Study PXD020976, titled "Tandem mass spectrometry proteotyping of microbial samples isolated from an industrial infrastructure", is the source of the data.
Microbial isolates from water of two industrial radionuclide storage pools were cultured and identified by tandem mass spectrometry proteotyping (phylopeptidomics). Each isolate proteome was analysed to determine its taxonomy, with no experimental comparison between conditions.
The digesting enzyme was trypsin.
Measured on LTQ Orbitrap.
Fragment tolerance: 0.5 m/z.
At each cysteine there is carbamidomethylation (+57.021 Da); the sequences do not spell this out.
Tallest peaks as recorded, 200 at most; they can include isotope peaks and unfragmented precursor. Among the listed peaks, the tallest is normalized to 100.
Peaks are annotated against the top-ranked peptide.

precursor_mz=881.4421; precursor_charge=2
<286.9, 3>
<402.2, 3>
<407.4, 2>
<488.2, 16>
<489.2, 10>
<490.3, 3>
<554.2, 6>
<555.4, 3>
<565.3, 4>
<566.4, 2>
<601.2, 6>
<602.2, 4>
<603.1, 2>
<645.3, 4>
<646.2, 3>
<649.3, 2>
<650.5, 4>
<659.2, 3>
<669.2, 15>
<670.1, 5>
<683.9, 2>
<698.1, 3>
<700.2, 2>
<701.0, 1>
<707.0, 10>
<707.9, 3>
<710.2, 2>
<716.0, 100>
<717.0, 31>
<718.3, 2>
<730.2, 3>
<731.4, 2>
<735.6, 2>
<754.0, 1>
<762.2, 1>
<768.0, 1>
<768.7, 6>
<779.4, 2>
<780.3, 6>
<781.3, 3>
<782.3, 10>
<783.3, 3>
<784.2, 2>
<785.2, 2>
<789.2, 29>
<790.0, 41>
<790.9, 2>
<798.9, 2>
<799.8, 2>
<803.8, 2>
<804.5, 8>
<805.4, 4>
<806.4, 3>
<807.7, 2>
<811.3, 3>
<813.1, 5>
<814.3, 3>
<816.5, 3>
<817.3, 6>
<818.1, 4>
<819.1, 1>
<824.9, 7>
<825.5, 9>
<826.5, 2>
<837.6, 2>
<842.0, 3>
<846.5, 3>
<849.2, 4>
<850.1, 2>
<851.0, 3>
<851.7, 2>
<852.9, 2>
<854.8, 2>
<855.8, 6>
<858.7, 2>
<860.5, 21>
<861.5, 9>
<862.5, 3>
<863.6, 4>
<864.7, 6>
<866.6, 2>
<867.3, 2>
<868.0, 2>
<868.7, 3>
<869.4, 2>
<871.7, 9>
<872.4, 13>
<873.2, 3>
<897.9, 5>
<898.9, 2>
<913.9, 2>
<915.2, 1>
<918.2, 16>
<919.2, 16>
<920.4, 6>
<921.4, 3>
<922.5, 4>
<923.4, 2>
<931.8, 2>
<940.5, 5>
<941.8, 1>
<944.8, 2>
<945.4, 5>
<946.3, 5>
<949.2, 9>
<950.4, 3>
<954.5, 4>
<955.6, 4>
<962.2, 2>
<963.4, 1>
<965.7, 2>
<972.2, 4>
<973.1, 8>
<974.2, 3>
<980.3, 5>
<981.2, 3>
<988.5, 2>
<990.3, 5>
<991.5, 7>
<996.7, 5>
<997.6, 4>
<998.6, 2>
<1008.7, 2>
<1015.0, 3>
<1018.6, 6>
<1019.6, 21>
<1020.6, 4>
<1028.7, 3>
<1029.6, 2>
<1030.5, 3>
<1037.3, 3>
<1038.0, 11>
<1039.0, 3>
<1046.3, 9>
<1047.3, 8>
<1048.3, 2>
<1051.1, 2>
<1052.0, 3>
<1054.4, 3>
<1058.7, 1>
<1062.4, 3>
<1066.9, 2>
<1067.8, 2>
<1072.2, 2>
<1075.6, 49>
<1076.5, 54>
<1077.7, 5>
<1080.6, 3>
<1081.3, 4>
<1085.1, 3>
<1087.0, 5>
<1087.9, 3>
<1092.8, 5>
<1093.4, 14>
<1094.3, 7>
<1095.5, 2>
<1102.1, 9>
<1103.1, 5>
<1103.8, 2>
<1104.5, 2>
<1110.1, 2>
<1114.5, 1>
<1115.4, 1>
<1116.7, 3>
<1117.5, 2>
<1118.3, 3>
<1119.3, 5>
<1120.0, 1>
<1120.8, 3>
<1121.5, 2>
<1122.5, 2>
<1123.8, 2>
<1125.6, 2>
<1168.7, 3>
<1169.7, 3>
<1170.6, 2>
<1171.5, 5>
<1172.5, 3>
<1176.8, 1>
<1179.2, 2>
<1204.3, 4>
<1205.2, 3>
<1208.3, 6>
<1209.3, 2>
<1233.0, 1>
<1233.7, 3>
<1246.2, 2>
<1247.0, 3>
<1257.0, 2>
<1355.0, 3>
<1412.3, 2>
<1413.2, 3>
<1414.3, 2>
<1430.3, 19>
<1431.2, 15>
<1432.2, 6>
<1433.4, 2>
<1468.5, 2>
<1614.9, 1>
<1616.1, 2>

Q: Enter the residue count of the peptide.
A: 15 residues in total.

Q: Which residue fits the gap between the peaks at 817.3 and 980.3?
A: Delta = 163.0; match: tyrosine (Y) (residue mass 163.1).

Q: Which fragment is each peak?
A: y4 at 554.2, y5 +D at 669.2, y6 +I at 782.3, y8 +TY at 1046.3, y10 +SA at 1204.3, y12 +PE at 1430.3, b6 at 645.3, b8 +AT at 817.3, b9 +Y at 980.3, b10 +I at 1093.4, b13 +DFL at 1468.5, b7-H2O at 698.1, y12^2 or b7 at 716.0, y13^2 or a8 at 789.2, p-H2O^2 at 872.4, y5 iso1 at 670.1, y6 iso1 at 783.3, b9 iso1 at 981.2, y8 iso1 at 1047.3, b10 iso1 at 1094.3, y10 iso1 at 1205.2, y12 iso1 at 1431.2

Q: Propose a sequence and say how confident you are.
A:
- ALFPESATYIDFLM[Oxidation]K [99%]

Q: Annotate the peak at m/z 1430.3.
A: The peak at m/z 1430.3 is the ion y12, which here means the last 12 residues (PESATYIDFLMK), charge 1+.

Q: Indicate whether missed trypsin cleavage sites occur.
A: Zero.

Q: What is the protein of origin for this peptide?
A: DUF4810 domain-containing protein (C0Q88_08700, A0A2A4AB44, Ralstonia pickettii), residues 100 to 114.

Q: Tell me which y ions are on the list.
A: y4, y5, y6, y8, y10 and y12.